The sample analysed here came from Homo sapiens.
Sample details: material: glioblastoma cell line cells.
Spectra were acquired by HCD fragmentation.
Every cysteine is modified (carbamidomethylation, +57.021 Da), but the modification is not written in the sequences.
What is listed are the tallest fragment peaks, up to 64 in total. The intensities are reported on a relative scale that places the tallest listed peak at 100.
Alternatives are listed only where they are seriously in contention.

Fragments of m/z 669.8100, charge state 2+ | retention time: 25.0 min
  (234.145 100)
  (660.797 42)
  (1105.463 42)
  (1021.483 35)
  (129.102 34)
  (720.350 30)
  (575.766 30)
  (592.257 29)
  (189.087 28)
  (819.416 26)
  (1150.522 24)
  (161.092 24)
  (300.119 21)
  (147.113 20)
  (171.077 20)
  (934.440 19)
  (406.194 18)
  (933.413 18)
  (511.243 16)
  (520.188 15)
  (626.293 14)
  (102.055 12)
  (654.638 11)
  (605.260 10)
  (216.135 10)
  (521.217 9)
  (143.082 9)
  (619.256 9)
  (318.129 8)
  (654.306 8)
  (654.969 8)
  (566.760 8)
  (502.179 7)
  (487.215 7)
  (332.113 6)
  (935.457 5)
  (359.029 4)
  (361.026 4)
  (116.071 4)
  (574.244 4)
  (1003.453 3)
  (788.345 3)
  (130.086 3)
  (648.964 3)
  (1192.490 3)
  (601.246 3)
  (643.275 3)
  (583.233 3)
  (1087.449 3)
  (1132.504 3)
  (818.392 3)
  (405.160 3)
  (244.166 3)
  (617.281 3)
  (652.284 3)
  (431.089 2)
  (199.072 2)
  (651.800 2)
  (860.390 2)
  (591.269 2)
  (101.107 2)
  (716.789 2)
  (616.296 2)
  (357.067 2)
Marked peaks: 147.113 = y1 +K; 234.145 = y2 +S; 406.194 = y4 +GD; 521.217 = y5 +D; 592.257 = y6 +A; 720.350 = y7 +K; 819.416 = y8 +V; 934.440 = y9 +D; 1021.483 = y10 +S; 511.243 = y10 2+; 1150.522 = y11 +E; 575.766 = y11 2+; 626.293 = y12 2+ +T; 189.087 = b2 +ST; 318.129 = b3 +E; 405.160 = b4 +S; 520.188 = b5 +D; 619.256 = b6 +V; 818.392 = b8 +KA; 933.413 = b9 +D; 1105.463 = b11 +GD; 1192.490 = b12 +S; 129.102 = y1-H2O; 130.086 = y1-NH3; 216.135 = y2-H2O; 574.244 = y6-H2O; 1132.504 = y11-H2O; 566.760 = y11-H2O 2+; 617.281 = y12-H2O 2+; 171.077 = b2-H2O; 300.119 = b3-H2O; 502.179 = b5-H2O; 601.246 = b6-H2O; 487.215 = b10-NH3 2+; 1087.449 = b11-H2O; 161.092 = a2; 660.797 = precursor-H2O 2+; 101.107 = imm K; 102.055 = imm E
Top candidate: STESDVKADGDSK, probability 99%
Modified residues: none; Chemical formula: C52H87N15O26; Calculated mass: 1337.5947 Da; Precursor mass error: +8.0 ppm; Matched intensity: 87%; Bonds covered: 11 of 12; Taxon: Homo sapiens; Residues the ladder does not order: G10-D11